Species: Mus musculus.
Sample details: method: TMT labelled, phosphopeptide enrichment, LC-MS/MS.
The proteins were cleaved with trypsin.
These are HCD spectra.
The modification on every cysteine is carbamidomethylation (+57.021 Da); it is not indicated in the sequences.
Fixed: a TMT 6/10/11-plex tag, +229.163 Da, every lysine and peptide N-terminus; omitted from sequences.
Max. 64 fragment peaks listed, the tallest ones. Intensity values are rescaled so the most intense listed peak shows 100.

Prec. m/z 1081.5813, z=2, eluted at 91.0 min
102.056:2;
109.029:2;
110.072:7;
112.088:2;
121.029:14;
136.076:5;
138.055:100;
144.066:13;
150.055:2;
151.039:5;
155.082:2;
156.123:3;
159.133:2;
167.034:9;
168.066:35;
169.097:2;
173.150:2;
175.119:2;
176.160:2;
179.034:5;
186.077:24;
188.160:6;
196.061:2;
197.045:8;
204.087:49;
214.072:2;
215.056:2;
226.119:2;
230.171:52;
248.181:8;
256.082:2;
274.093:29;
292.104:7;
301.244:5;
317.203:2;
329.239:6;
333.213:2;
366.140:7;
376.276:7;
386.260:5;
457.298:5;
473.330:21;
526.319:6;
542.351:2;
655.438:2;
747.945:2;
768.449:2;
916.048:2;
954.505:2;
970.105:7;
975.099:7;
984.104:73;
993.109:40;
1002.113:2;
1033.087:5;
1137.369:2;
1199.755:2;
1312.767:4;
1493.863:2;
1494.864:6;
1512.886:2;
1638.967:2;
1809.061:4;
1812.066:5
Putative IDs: {"VQS(+79.97)LEGEKLS(+79.97)PK": "90%"}
Modifications: phosphorylation on S3 and phosphorylation on S10
Calculated mass: 2161.1405 Da
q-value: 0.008
Source protein: Microtubule-associated protein 1B (Map1b, P14873)
Position in protein: 1766-1777
Species: Mus musculus
Neutral mass: 2161.148 Da
Interpreted peaks: E immonium (102.056), whole tag (230.171), a1 (301.244), b1 (329.239), y1 (376.276), b2 (457.298), y2 (473.330), b3-H3PO4 (526.319), y3-H3PO4 (542.351), y4-H3PO4 (655.438), b5-H3PO4 (768.449), b7-H3PO4 (954.505)